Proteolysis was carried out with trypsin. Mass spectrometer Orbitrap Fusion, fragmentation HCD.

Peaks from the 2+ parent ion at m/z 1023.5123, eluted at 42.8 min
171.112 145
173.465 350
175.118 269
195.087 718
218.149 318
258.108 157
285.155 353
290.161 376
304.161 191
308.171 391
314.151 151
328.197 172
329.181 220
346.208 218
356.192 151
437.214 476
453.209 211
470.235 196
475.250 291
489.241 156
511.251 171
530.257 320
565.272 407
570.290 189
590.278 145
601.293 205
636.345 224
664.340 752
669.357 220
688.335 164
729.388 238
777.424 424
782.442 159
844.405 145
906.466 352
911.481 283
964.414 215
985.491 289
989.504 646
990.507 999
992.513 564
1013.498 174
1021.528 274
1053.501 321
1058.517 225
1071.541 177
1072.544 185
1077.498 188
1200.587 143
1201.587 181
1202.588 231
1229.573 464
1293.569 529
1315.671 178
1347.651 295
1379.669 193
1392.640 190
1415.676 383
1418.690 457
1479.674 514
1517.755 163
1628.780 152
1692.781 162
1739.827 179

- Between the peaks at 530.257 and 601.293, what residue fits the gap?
  With a residue mass of 71.037, alanine (A) matches the gap of 71.036.

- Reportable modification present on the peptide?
  Nope.

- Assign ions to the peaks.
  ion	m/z
y12	1418.690
y4	530.257
y11	1347.651
y1	175.118
y6	729.388
y10 2nd isotope	1202.588
b4	329.181
y5	601.293
y2	304.161
y9 isotope	1072.544
y10 isotope	1201.587
y9	1071.541
b6-H2O	511.251
y13	1517.755
b2	171.112
y10	1200.587

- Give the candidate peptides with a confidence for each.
    LGTGEAVAFENIDKAPEER	near certain

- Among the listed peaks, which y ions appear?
  y1, y2, y4, y5, y6, y9, y10, y11, y12 and y13.

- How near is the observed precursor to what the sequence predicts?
  Calculation gives m/z 1023.5106, hence an error of +1.7 ppm.

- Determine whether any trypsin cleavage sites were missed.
  1 left uncut: after K14.

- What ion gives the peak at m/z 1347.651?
  m/z 1347.651 is due to y11, that is, the last 11 residues (FENIDKAPEER), charge 1+.